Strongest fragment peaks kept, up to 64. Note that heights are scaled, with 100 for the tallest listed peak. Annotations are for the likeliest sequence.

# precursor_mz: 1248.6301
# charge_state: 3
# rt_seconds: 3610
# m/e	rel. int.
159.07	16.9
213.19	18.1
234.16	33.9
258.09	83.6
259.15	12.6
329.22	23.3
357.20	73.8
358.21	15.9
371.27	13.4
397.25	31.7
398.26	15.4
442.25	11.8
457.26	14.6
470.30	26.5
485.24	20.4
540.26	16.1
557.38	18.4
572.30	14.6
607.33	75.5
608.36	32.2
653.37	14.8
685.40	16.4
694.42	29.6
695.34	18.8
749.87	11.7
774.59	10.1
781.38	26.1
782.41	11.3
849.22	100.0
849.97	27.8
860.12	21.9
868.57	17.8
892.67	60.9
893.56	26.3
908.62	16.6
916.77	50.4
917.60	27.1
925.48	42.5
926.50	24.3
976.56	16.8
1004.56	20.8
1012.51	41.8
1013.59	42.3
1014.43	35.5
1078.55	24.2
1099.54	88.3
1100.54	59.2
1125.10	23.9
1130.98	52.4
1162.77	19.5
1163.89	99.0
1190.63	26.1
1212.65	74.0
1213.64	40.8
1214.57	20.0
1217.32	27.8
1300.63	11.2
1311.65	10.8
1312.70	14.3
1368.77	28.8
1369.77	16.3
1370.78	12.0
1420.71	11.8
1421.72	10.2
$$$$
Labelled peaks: 849.22 is y18++; 1099.54 is y11+; 258.09 is b3+; 607.33 is y5+; 1212.65 is y12+; 357.20 is b4+; 892.67 is y19++; 1100.54 is y11+ isotope; 916.77 is b18++; 925.48 is y9+; 1013.59 is y21++; 1012.51 is y10+; 1213.64 is y12+ isotope; 234.16 is y2+; 608.36 is y5+ isotope; 397.25 is y3+; 694.42 is y6+; 1368.77 is y14+; 1217.32 is b25++; 470.30 is b5+; 1190.63 is b12+; 781.38 is y7+; 926.50 is y9+ isotope; 329.22 is a4+; 860.12 is b17++; 1004.56 is y21-H2O++; 557.38 is b6+; 868.57 is y8+; 159.07 is b2+; 976.56 is b10+; 1369.77 is y14+ isotope; 358.21 is b4+ isotope; 653.37 is b7-H2O+; 782.41 is y7+ isotope; 1311.65 is y13+; 774.59 is b15++
Best match: SAVVISNPHATLTQQGNLESPSGSGVLSSGSSSPLYSK - very strong
Modifications: none
Matched intensity: 68%
From protein: Neuron navigator 2 (Nav2, V9GXT3)
Neutral mass: 3742.868 Da
Order taken from the database: S1-A2, N7-A10, T11-L12, T13-Q15, G16-N17, P21-S24, P34-L35, S37-K38

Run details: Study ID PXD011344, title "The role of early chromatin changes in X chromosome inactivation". Taxon: Mus musculus. Digestion: trypsin. Acquisition: HCD on Orbitrap Fusion. Low-resolution MS/MS; allow 0.5 m/z on fragment masses.